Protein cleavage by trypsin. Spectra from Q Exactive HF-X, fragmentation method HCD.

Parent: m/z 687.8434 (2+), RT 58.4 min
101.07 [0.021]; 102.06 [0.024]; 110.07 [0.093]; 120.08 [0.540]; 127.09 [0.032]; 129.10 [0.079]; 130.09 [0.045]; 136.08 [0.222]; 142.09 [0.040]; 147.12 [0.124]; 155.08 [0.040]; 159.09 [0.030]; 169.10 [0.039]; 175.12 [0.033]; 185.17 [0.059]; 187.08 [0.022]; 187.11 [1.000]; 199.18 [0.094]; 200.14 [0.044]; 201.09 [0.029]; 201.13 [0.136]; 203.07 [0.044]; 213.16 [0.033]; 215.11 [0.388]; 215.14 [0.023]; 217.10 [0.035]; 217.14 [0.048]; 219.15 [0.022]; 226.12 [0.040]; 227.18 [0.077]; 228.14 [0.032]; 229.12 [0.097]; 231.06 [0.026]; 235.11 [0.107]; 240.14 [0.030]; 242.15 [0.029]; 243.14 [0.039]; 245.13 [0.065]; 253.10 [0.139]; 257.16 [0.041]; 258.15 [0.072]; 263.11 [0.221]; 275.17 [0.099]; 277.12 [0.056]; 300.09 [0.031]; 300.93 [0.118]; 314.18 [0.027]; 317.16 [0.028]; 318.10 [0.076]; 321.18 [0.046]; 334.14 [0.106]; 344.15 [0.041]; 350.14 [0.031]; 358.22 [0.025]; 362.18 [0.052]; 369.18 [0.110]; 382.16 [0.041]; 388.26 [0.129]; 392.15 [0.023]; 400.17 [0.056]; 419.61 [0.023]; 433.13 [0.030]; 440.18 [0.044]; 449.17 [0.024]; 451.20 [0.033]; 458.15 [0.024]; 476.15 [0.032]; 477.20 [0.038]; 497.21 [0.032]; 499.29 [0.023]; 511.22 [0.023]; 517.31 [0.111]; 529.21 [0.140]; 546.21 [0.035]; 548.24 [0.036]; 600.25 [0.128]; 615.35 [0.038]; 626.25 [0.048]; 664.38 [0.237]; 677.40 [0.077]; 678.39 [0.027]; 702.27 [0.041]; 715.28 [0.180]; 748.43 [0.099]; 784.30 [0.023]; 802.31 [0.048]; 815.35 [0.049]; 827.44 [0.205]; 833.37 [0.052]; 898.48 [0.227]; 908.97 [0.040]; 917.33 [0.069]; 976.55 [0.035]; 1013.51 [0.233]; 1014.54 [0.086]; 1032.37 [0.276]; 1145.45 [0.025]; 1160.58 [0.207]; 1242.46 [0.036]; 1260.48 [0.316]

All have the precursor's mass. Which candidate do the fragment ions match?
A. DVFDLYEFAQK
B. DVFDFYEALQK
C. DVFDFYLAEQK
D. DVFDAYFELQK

Candidate D: DVFDAYFELQK. A count of matched b and y ions gives 8 for A, 9 for B, 8 for C and 13 for D.

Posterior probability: 0.99
Ions assigned: Imm-Q 101.07, Imm-E 102.06, Imm-F 120.08, y1-18 129.10, y1-17 130.09, Imm-Y 136.08, y1 147.12, a2 187.11, b2 215.11, int. EL-28 215.14, int. AY 235.11, int. LQ 242.15, int. EL 243.14, y2-18 257.16, y2-17 258.15, int. FD 263.11, y2 275.17, int. FE 277.12, int. FDA 334.14, int. DAY 350.14, b3 362.18, y3 388.26, int. YFE 440.18, b4 477.20, int. FDAY 497.21, y4-18 499.29, y4 517.31, b5 548.24, y5 664.38, y6 827.44, y7 898.48, y8 1013.51, y9 1160.58